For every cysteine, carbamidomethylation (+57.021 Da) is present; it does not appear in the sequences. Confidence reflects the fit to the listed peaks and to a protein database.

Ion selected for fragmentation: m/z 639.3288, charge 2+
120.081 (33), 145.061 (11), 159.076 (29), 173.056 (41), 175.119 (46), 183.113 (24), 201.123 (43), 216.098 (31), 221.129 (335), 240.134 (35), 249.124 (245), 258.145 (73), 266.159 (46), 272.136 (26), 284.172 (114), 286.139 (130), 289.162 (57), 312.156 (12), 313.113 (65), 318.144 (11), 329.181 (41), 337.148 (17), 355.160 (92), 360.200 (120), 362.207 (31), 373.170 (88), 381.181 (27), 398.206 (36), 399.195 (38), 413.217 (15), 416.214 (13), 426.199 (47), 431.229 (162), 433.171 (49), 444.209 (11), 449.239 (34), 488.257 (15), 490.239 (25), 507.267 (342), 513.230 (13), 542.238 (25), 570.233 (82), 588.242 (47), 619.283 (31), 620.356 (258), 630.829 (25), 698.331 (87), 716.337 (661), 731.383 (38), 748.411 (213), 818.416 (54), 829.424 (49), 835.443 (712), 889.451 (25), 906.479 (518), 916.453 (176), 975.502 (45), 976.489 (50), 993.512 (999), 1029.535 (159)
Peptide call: TFLSIPGYDHK
Match confidence: near certain, 99%
Mods: none
Chemical formula: C60H88N14O17
Precursor mass error: -1.7 ppm
Share of listed intensity explained: 34%
Bond coverage: 7 of 10
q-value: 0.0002
Protein match: Valine--tRNA ligase (LOC113491923, A0A7E5V9I1)
Position in protein: 286-296
Neutral mass: 1276.643 Da
Residues the ladder does not order: T1-F2, G7-Y8, H10-K11
What each peak is: 120.081 = Imm-F, 221.129 = a2, 249.124 = b2, 266.159 = y2-H2O, 284.172 = y2, 318.144 = PGY internal, 362.207 = b3, 399.195 = y3, 431.229 = b4-H2O, 433.171 = PGYD internal, 449.239 = b4, 570.233 = PGYDH internal, 619.283 = y5, 698.331 = y6-H2O, 716.337 = y6, 829.424 = y7, 916.453 = y8, 1029.535 = y9

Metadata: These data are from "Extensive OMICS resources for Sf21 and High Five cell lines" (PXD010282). Species listed for the study: Spodoptera frugiperda and Trichoplusia ni. Conditions of this sample: strain: High Five; material: cells; extract: tryptic peptides, high pH reversed-phase prefractionated; method: MaxQuant Andromeda peak list, HCD FTMS. Peptides were produced with trypsin as the protease. Fragments with a clear isotope pattern were recalculated as singly charged ions.